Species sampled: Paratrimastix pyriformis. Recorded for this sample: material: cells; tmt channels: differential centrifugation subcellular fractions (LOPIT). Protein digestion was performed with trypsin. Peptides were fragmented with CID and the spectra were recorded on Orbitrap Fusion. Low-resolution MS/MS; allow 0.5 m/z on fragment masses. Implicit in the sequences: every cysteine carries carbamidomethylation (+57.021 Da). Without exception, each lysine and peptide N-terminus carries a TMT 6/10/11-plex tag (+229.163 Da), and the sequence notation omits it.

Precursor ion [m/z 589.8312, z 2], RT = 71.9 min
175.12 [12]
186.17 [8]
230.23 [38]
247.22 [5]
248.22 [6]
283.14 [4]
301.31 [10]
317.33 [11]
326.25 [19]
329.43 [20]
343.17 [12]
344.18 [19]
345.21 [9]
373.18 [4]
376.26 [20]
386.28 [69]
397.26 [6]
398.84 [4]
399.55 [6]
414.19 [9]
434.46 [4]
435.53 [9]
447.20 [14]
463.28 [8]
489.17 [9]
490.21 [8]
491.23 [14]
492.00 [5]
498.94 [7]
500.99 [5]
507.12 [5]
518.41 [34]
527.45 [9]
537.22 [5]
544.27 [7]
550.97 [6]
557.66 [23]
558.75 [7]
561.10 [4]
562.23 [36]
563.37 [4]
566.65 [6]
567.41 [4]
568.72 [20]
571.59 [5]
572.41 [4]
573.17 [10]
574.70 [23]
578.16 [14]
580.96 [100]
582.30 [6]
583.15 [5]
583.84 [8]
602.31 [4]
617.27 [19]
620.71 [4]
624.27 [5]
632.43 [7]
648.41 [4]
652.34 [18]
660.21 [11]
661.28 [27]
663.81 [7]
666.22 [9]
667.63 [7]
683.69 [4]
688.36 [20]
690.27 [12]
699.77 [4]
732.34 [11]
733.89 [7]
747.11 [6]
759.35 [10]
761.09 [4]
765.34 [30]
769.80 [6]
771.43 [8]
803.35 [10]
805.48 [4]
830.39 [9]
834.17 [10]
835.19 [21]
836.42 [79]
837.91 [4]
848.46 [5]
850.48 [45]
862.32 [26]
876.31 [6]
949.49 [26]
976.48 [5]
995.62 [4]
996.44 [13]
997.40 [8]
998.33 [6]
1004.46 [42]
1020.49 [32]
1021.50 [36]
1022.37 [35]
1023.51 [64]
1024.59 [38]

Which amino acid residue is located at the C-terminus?
The residue is arginine (R).

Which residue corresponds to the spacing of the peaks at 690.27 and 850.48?
Difference 160.21, in line with cysteine (C) with carbamidomethylation (residue mass 160.03).

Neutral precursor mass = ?
By the relation M = (m/z − 1.00728) × 2, M is 1177.648 Da.

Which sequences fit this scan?
- VCYLAPAR (confidence 99%)

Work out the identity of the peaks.
175.12 → y1
343.17 → y3
414.19 → y4
527.45 → y5
690.27 → y6
850.48 → y7
329.43 → b1
489.17 → b2
652.34 → b3
765.34 → b4
836.42 → b5
1004.46 → b7
326.25 → y3-NH3
397.26 → y4-NH3
301.31 → a1
624.27 → a3
580.96 → p-H2O++

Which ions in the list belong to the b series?
b1, b2, b3, b4, b5 and b7.

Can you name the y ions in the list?
y1, y3, y4, y5, y6 and y7.

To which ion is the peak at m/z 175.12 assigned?
The signal at m/z 175.12 corresponds to y1, namely the last residue (R), charge 1+.

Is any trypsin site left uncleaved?
No.